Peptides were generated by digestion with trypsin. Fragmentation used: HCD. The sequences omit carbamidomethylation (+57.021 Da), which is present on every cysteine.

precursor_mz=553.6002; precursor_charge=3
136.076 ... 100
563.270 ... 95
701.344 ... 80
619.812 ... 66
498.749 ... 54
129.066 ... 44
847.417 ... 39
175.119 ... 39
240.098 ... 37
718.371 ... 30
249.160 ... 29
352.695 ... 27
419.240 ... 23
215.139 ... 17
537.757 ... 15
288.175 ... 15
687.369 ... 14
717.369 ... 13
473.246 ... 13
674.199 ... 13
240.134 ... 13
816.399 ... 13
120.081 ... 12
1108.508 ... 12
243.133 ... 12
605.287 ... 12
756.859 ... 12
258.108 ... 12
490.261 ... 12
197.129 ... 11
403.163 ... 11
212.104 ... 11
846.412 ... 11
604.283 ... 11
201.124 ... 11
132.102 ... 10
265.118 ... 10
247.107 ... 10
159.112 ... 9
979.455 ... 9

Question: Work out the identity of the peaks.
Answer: y1 at 175.119 | y3 at 419.240 | y4(2+) at 288.175 | y5(2+) at 352.695 | y7(2+) at 498.749 | y8(2+) at 563.270 | y9(2+) at 619.812 | y10(2+) at 701.344 | b2 at 258.108 | y6-NH3 at 816.399 | y7-NH3 at 979.455 | y8-NH3 at 1108.508 | y11-NH3(2+) at 756.859 | b2-H2O at 240.098 | b3-H2O at 403.163 | internal-IE-CO at 215.139 | internal-IE at 243.133 | imm. F at 120.081 | imm. Y at 136.076

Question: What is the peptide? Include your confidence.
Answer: EQYIEYEERPFR
Match confidence: 99%

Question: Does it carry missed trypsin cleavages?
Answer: It has none.

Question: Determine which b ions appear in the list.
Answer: b2.